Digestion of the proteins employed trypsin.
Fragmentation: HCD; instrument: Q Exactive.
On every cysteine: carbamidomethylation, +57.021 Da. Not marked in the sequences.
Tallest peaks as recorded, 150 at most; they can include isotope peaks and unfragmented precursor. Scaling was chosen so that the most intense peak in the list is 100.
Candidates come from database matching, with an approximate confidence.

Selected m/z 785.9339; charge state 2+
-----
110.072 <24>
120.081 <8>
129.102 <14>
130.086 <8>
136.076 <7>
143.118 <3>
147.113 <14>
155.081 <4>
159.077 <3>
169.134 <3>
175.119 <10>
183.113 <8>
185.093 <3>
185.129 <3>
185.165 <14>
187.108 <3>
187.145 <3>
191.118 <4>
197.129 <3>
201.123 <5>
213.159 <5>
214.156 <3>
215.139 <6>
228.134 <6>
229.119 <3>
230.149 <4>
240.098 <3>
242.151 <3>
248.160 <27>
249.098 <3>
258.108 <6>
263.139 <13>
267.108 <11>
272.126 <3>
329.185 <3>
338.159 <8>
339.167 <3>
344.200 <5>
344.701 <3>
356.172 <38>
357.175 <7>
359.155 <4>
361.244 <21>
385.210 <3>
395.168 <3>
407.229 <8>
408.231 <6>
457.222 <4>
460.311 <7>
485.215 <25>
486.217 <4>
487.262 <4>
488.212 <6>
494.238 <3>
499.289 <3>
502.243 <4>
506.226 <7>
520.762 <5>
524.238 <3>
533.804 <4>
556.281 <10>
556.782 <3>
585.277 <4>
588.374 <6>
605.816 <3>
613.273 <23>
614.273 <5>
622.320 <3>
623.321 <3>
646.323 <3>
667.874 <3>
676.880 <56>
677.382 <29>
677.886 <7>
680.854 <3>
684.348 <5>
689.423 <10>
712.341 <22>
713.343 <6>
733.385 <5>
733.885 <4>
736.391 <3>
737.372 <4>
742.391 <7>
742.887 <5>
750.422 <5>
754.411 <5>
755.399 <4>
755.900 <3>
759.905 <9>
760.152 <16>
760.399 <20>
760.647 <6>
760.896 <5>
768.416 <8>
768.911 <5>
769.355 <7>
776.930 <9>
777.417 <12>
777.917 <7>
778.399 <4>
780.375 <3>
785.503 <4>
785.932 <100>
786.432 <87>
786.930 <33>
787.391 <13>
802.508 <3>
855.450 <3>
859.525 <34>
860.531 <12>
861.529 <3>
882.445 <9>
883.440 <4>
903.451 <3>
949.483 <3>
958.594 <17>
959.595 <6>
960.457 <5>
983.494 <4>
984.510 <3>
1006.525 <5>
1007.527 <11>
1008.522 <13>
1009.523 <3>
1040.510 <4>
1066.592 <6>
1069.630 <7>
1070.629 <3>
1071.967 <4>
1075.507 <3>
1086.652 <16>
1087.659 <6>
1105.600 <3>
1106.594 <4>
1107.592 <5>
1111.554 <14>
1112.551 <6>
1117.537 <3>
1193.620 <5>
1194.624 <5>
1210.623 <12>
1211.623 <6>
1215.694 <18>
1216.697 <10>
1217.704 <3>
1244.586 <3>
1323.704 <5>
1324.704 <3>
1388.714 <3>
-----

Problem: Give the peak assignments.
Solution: y1 147.113, y2 248.160, y3 361.244, y4 460.311, y6 588.374, y7 689.423, y8 802.508, y9 859.525, y10 958.594, y11 1086.652, y12 1215.694, y13++ 676.880, y14++ 750.422, b3 356.172, b4 485.215, b5 613.273, b6 712.341, b8 882.445, b9 983.494, b10 1040.510, b10++ 520.762, b11 1111.554, b11++ 556.281, b12 1210.623, b12++ 605.816, b13 1323.704, y1-H2O 129.102, y1-NH3 130.086, y2-H2O 230.149, y11-NH3 1069.630, y13-H2O++ 667.874, b3-H2O 338.159, a2 191.118, a4 457.222, a5 585.277, a6 684.348, parent-H2O++ 776.930, parent-NH3++ 777.417, parent++ 785.932, internal TG 159.077, internal VL-CO 185.165, internal IT-CO 187.145, internal IT-H2O 197.129, internal VL 213.159, internal IT 215.139, internal QV 228.134, internal EQ-H2O 240.098, internal HE-H2O 249.098, internal EQ 258.108, internal HE 267.108, internal GITG 329.185, internal EQV-H2O 339.167, internal EQV 357.175, internal HEQ 395.168, internal HEQV 494.238, imm(H) 110.072, imm(F) 120.081, b4 isotope 486.217, b11++ isotope 556.782, b5 isotope 614.273, y13++ isotope 677.382, y13++ 2nd isotope 677.886, b6 isotope 713.343, parent-NH3++ isotope 777.917, parent++ isotope 786.432, parent++ 2nd isotope 786.930, y9 isotope 860.531, y9 2nd isotope 861.529, b8 isotope 883.440, y10 isotope 959.595, y11-NH3 isotope 1070.629, y11 isotope 1087.659, b11 isotope 1112.551, b12 isotope 1211.623, y12 isotope 1216.697, y12 2nd isotope 1217.704, b13 isotope 1324.704

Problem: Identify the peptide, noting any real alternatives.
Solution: AFHEQVGITGAVLTK (prob. 99%)

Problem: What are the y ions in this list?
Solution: y1, y2, y3, y4, y6, y7, y8, y9, y10, y11, y12, y13 and y14.

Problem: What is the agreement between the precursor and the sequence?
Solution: Calculation gives m/z 785.9330, hence an error of +1.1 ppm.